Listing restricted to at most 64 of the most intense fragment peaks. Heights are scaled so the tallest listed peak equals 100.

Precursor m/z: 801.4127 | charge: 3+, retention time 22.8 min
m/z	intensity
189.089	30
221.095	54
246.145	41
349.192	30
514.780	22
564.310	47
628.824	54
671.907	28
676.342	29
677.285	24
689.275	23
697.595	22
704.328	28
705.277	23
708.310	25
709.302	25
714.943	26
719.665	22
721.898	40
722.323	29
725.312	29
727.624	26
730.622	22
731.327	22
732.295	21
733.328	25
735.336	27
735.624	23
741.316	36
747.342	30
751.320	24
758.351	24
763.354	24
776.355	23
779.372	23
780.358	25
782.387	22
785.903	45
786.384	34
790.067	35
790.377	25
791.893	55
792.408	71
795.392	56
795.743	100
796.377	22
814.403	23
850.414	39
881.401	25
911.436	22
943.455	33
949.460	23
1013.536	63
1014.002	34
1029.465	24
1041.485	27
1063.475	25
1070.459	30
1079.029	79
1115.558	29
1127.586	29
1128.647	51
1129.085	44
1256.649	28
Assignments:
246.145  y2
514.780  b9++
564.310  b10++
628.824  b11++
779.372  y13-NH3++
785.903  b13++
795.743  p-NH3+++
943.455  y8-NH3
1013.536  b17++
1079.029  b18++
1256.649  b11
Top hit: ARQKKESEAVEWQQKAQMVQ, probability 90%
Formula: C102H168N32O33S
Theoretical neutral mass: 2401.2172 Da
Precursor mass error: -0.4 ppm
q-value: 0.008
Taxon: Homo sapiens

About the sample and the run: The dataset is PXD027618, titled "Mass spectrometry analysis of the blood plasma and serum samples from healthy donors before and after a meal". The sample was sourced from Homo sapiens. Digestion protocol: none (no protease). The measurements were made on Q Exactive HF.